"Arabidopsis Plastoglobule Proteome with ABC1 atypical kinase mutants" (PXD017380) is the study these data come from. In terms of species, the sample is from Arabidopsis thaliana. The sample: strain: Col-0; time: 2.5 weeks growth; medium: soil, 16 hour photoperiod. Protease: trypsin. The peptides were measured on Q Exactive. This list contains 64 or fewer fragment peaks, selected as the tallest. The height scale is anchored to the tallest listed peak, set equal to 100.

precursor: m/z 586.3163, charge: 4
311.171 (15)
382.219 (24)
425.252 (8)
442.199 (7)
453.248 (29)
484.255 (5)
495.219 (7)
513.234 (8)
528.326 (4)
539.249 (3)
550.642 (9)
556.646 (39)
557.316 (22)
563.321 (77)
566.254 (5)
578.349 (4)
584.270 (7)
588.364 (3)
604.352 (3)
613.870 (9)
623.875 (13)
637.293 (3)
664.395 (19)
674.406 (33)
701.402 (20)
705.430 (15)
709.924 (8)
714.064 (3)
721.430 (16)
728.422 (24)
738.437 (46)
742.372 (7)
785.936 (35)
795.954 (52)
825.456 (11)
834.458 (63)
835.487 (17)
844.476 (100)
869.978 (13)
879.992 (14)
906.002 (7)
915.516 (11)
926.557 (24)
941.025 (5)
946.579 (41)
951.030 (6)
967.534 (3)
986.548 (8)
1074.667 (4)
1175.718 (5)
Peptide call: DSPAAAAAPDGATATKP(ox)KPPPIGPK
Certainty: 20%
Close rivals: DSPAAAAAPDGATATKPKP(ox)PPIGPK (confidence 15%); DSPAAAAAPDGATATKPKPP(ox)PIGPK (confidence 15%); DSPAAAAAPDGATATKPKPPP(ox)IGPK (confidence 15%)
These differ only in where the modification sits.
Peaks accounted for, taking the likeliest candidate:
ion	m/z
y17^2+	844.48
y17^3+	563.32
y16^2+	795.95
y15^2+	738.44
y9	946.58
y13^2+	674.41
int PAAAAA	453.25
y14-17^2+	701.40
int PAAA	311.17
y7	705.43
y18^2+	879.99
y12^2+	623.88
y19^2+	915.52
y14^2+	709.92
b6	513.23
y21^2+	986.55
b6-18	495.22
b7	584.27
b5	442.20
y20^2+	951.03
y11	1175.72
b7-18	566.25
y10	1074.67
y23^3+	714.06
b8-18	637.29
y11^2+	588.36